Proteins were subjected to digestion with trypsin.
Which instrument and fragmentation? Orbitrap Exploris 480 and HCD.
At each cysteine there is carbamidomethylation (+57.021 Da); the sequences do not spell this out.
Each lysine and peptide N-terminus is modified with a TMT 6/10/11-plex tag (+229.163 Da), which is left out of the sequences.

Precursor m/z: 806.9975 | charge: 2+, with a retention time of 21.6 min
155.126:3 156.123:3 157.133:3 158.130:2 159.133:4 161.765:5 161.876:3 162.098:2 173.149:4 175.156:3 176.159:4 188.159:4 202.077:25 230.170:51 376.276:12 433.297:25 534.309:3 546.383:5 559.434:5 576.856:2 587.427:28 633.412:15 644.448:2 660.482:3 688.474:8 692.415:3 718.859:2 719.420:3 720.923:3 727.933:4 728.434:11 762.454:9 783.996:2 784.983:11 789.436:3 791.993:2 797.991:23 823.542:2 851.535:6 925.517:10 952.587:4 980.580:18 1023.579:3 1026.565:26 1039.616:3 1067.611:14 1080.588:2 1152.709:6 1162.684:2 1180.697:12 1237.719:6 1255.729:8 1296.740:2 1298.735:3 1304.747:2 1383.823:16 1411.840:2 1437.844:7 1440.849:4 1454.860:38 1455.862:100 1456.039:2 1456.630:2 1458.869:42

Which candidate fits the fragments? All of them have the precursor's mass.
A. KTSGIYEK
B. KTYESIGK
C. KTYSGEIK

B, peptide KTYESIGK.

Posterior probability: 0.99
Ion assignments:
230.170,whole tag
587.427,b1
1026.565,y7
433.297,y2
797.991,parent-H2O^2+
980.580,b4
633.412,y4
1067.611,b5
376.276,y1
1180.697,b6
925.517,y6
762.454,y5
688.474,b2
1237.719,b7
1152.709,a6
851.535,b3
546.383,y3
559.434,a1
952.587,a4
534.309,b5^2+
1039.616,a5
660.482,a2
823.542,a3
1162.684,b6-H2O